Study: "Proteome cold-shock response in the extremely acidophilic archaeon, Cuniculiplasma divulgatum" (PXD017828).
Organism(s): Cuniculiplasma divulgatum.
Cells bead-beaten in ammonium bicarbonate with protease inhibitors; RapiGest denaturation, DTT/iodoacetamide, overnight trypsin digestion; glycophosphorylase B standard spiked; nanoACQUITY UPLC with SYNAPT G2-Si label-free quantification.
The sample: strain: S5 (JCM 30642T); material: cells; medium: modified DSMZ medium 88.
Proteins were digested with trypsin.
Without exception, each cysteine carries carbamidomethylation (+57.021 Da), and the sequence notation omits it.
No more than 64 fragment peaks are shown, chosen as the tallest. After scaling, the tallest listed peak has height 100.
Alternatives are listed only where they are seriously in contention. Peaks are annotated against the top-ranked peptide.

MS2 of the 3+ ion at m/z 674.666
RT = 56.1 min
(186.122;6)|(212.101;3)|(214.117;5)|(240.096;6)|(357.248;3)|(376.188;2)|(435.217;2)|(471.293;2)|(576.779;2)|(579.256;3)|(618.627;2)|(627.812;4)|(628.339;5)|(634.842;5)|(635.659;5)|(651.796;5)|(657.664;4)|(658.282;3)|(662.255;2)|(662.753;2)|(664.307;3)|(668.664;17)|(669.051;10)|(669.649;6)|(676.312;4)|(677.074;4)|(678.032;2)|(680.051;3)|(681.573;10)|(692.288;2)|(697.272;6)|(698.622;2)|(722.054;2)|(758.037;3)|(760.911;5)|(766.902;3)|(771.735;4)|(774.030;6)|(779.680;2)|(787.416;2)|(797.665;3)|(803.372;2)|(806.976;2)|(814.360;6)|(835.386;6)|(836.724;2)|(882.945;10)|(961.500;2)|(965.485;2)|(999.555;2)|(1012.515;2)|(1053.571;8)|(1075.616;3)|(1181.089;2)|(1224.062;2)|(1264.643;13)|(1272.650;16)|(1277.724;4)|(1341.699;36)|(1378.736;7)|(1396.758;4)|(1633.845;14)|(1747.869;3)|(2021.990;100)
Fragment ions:
  357.248 y3
  471.293 y4
  1075.616 y9
  1633.845 y14
  882.945 y15^2
  1747.869 y15-17
  240.096 b2-18
  668.664 precursor-18^3
  2021.990 precursor
Top candidate: EQMNSDLEAEYIKNPLK (0.90)
Bond coverage: 5 of 16
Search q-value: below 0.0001
Taxon: Cuniculiplasma divulgatum